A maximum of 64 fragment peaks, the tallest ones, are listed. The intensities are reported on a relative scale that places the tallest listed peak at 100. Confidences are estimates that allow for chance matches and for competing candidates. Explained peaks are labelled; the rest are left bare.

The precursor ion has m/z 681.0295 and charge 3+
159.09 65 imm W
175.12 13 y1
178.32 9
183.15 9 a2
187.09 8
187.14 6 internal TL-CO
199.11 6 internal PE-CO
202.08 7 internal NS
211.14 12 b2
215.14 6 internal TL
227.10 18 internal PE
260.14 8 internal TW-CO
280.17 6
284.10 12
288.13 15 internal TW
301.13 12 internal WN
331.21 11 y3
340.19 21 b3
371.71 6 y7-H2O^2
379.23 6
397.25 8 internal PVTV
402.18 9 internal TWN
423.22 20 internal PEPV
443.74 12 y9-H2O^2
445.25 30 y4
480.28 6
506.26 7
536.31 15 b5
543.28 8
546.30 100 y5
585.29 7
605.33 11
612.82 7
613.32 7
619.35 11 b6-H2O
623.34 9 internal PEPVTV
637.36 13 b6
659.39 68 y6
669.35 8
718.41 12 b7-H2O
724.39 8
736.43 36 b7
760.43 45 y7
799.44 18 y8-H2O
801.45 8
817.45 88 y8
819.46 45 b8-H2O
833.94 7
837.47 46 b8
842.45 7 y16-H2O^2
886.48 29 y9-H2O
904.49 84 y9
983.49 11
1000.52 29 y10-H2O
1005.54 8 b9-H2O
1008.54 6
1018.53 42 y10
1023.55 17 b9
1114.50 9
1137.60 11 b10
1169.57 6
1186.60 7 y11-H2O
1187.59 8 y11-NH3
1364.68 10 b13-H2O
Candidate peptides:
1) LPEPVTVTWNSGTLTNGVR (probable, 95%)
Modified residues: none
Molecular formula: C90H145N25O29
Calculated mass: 2040.0640 Da
Precursor error: +1.3 ppm
Cleavages seen: 15 of 18
Measured neutral mass: 2040.067 Da
Peptide ends: one end was not made by the enzyme

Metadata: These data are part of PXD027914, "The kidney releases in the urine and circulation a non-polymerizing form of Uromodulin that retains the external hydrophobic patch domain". The sample analysed here came from Homo sapiens. Sample conditions: method: Orbitrap Fusion Lumos, trypsin digest, EThcD. Digestion enzyme: trypsin. Peptide fragmentation: HCD.